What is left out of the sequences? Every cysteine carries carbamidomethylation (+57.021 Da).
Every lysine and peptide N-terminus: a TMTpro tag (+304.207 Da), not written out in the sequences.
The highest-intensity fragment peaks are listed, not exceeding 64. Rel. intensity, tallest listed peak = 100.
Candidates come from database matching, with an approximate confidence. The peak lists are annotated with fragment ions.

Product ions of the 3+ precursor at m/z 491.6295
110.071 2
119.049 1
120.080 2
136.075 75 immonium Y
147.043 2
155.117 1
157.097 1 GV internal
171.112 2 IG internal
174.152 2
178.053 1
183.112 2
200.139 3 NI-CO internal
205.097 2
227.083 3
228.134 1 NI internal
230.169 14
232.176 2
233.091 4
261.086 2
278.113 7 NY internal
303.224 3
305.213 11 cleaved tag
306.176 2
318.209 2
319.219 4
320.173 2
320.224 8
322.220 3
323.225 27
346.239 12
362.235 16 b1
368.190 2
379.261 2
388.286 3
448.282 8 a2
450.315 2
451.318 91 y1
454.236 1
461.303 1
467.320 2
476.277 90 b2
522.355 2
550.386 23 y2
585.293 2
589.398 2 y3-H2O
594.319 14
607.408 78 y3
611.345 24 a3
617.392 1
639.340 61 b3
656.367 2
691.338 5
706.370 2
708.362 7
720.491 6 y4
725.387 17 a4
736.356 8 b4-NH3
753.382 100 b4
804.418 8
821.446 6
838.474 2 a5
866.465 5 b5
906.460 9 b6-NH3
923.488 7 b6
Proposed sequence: GNYNIGVK (confidence 99%)
Mods: only the fixed ones | Bonds covered: 7 of 7 | Measured neutral mass: 1471.867 Da

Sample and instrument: Digestion: trypsin. Spectra from Orbitrap Exploris 480. Processing: isotope clusters collapsed and converted to charge 1; other peaks left as measured.